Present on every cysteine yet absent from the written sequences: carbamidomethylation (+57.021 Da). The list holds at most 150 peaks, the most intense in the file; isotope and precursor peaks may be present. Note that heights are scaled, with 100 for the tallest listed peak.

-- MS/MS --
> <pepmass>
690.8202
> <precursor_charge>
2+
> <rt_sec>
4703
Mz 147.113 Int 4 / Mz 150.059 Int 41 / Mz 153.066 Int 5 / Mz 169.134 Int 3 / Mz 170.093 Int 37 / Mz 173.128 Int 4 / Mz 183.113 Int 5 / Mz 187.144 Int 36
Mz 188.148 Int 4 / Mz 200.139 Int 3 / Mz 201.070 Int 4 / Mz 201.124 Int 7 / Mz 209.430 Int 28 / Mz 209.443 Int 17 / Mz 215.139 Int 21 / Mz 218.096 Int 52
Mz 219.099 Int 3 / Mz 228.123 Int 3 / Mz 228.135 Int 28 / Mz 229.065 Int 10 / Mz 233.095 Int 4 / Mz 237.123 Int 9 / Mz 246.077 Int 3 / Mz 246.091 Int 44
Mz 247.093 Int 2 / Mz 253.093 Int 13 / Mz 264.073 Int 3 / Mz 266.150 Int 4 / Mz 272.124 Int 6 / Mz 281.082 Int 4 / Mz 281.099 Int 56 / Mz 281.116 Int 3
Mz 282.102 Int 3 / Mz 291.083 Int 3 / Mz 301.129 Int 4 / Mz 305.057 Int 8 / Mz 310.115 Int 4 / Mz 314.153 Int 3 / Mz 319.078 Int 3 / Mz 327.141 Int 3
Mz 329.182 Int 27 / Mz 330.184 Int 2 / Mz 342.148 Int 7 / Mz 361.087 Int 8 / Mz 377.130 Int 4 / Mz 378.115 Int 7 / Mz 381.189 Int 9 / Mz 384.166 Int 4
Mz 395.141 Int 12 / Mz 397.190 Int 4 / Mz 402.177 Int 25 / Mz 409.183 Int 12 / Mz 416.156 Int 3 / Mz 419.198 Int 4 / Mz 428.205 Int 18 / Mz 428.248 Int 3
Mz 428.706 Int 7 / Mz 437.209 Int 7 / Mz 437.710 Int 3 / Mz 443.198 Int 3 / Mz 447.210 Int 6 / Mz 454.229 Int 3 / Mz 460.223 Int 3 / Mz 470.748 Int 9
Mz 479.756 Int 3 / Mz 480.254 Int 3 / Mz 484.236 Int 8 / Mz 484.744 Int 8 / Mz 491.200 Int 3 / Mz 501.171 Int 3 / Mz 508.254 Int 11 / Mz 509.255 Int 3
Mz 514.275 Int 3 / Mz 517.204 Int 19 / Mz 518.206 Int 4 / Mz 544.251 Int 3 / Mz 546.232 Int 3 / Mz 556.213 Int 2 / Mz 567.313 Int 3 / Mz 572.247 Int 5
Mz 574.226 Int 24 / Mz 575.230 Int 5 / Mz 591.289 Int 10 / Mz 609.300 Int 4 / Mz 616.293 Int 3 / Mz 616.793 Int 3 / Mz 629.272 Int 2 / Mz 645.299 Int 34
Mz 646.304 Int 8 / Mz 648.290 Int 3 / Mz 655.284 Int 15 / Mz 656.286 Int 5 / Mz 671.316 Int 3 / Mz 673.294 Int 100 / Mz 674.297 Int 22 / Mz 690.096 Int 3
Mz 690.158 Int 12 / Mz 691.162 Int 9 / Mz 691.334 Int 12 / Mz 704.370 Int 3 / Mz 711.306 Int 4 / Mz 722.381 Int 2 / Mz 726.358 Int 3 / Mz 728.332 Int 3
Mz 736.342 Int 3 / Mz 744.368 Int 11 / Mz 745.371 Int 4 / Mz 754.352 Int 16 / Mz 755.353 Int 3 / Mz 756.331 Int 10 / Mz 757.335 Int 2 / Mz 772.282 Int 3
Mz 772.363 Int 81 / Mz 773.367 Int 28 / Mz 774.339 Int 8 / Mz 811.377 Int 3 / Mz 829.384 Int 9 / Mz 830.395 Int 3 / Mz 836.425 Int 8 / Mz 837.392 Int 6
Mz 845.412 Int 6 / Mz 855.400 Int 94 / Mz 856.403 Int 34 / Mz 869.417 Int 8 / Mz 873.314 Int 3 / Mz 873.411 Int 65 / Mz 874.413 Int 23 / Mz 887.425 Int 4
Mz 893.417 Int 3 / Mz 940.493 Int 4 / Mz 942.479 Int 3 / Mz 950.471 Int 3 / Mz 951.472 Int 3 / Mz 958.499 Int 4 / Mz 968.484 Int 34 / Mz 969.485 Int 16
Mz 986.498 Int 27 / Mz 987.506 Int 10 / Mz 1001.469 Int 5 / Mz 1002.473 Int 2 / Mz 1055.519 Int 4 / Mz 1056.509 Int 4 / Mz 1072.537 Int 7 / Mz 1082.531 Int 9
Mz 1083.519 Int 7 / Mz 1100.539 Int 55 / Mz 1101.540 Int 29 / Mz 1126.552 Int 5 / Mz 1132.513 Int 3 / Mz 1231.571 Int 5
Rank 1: TYHDGVVTINMM - 0.99
Elemental formula: C59H93N15O19S2
Theoretical neutral mass: 1379.6214 Da
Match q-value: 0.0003
Protein: Complement factor D (Cfd, P03953)
Location: 184-195
Observed mass: 1379.626 Da
Termini: one end was not made by the enzyme
Assignments: y(1) +M (150.059); y(2) +M (281.099); y(3) +N (395.141); b(3) +TYH (402.177); b(4) +D (517.204); b(5) +G (574.226); b(6) +V (673.294); b(7) +V (772.363); b(8) +T (873.411); b(8)^2 (437.209); b(9) +I (986.498); b(10) +N (1100.539); b(11) +M (1231.571); b(11)^2 (616.293); y(3)-H2O (377.130); y(3)-NH3 (378.115); y(4)-NH3 (491.200); b(3)-H2O (384.166); b(5)-H2O (556.213); b(6)-H2O (655.284); b(7)-H2O (754.352); b(8)-H2O (855.400); b(8)-H2O^2 (428.205); b(9)-H2O (968.484); b(9)-H2O^2 (484.744); b(10)-H2O (1082.531); b(10)-NH3 (1083.519); a(2) (237.123); a(5) (546.232); a(6) (645.299); a(7) (744.368); a(8) (845.412); a(9) (958.499); a(10) (1072.537); VT-CO internal (173.128); VT-H2O internal (183.113); TI-CO internal (187.144); IN-CO internal (200.139); VT internal (201.124); TI internal (215.139); NM-CO internal (218.096); IN internal (228.135); NM internal (246.091); HD internal (253.093); DGV internal (272.124); YH internal (301.129); HDG internal (310.115); TIN internal (329.182); HDGV internal (409.183); YHD internal (416.156); VTIN internal (428.248); TINM internal (460.223); TI-CO internal 13C (188.148); NM-CO internal 13C (219.099); NM internal 13C (247.093); y(2) 13C (282.102); TIN internal 13C (330.184); b(8)-H2O^2 13C (428.706); b(8)^2 13C (437.710); b(4) 13C (518.206); b(5) 13C (575.230); b(11)^2 13C (616.793); a(6) 13C (646.304); b(6)-H2O 13C (656.286); b(6) 13C (674.297); a(7) 13C (745.371); b(7)-H2O 13C (755.353); b(7) 13C (773.367); b(8)-H2O 13C (856.403); b(8) 13C (874.413); b(9)-H2O 13C (969.485); b(9) 13C (987.506); b(10) 13C (1101.540)

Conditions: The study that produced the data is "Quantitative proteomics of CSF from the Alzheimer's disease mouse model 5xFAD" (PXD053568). This one is from Mus musculus. Sample conditions: material: cerebrospinal fluid. Digestion enzyme: trypsin. For these measurements the instrument was Q Exactive HF and fragmentation was done by HCD.